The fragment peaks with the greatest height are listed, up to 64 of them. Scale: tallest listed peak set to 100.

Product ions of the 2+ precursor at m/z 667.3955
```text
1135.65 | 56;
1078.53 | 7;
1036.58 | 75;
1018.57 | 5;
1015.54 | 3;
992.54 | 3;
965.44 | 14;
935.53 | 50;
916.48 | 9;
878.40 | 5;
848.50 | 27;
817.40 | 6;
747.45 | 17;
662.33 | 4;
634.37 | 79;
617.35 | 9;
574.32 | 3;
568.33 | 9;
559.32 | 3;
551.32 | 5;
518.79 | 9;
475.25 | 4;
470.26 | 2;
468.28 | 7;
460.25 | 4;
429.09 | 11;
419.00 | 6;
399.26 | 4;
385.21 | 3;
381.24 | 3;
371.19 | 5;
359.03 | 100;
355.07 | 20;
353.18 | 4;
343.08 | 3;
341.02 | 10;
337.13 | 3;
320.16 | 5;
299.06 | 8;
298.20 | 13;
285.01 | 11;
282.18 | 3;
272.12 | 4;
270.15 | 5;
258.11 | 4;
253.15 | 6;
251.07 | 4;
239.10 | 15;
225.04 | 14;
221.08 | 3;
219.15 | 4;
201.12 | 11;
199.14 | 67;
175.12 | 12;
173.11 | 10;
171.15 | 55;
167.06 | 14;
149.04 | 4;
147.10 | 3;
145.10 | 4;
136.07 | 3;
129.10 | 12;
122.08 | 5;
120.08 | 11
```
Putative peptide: VVVTSTIPFSKR
ID confidence: 99%
Theoretical neutral mass: 1332.7765 Da
Intensity explained: 57%
Backbone bonds with an ion: 7 of 11
Residues whose order the peaks leave open: P8-K11
Peak labels:
  634.37 y5+
  1036.58 y9+
  199.14 b2+
  1135.65 y10+
  171.15 a2+
  935.53 y8+
  848.50 y7+
  747.45 y6+
  175.12 y1+
  120.08 Imm-F
  201.12 internal VT
  518.79 y9++
  617.35 y5-NH3+
  568.33 y10++
  468.28 y8++
  1018.57 y9-H2O+
  399.26 b4+
  460.25 internal PFSK
  559.32 y10-H2O++
  381.24 b4-H2O+
Probably co-isolated: EQISSEALEACR [z=2] - b2+ 258.11, b3+ 371.19, y6+ 662.33, y8+ 878.40, y9+ 965.44, y10+ 1078.53

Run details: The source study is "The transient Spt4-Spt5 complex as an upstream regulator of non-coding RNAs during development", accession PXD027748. The sample analysed here came from Paramecium tetraurelia. Anti-FLAG M2 agarose immunoprecipitation from whole-cell lysates, glycine or 3xFLAG peptide elution; TCEP reduction, MMTS blocking, trypsin digestion; nanoACQUITY RP-18 nano-LC, 160 min ACN gradient, Q Exactive data-dependent MS/MS. Conditions of this sample: material: whole-cell extract; time: beginning of sexual cycle (meiosis); medium: WGP medium, then starved; extract: anti-FLAG immunoprecipitate. Protease used: trypsin. Instrument: Q Exactive.